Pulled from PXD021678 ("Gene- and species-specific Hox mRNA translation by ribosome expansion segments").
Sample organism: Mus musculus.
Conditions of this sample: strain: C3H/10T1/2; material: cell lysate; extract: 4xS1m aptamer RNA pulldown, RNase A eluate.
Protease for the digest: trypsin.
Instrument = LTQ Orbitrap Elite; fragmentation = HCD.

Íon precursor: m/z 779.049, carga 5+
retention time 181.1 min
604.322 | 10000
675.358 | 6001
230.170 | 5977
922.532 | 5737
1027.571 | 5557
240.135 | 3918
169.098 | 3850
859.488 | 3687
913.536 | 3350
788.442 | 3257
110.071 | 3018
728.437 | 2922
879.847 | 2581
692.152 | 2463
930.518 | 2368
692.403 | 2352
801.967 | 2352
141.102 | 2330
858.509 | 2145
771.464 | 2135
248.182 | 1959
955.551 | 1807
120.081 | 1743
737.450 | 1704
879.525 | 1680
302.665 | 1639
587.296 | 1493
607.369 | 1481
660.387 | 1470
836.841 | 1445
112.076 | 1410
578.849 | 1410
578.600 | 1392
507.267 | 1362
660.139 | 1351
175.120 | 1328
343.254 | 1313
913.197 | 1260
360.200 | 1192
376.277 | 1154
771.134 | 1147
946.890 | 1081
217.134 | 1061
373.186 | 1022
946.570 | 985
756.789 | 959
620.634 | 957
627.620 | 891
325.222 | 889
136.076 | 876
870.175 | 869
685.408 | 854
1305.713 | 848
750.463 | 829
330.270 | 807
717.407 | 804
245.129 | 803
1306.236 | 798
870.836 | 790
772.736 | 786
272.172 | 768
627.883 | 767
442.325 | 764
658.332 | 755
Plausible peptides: {"(+229.16)-LVNNGEK(+229.16)LEFLHK(+229.16)TPVEEVPAAIAPFQGR": 0.99}
Elemental formula: C170[13C]12H291N42[15N]3O48
Calculated monoisotopic mass: 3890.2027 Da
Share of listed intensity explained: 69%
Protein: Splicing factor 3B subunit 3 (Sf3b3, Q921M3)
Protein's organism: Mus musculus
Measured neutral mass: 3890.209 Da
Annotation:
imm(H) 110.071
imm(F) 120.081
internal-PA-CO 141.102
internal-PA 169.098
y1 175.120
internal-PF-CO 217.134
whole tag 230.170
internal-PAA 240.135
internal-PF 245.129
y5 2+ 302.665
b1 343.254
y3 360.200
internal-PFQ 373.186
b2 442.325
y4 507.267
y5-NH3 587.296
y5 604.322
b7 2+ 607.369
y6-NH3 658.332
y6 675.358
b9 2+ 728.437
b13 3+ 737.450
b14 3+ 771.134
b14 3+ iso1 771.464
y7 788.442
b10 2+ 801.967
b11 2+ 858.509
y8 859.488
b17 3+ 879.525
b18 3+ 922.532
y9 930.518
b19 3+ 955.551
y10 1027.571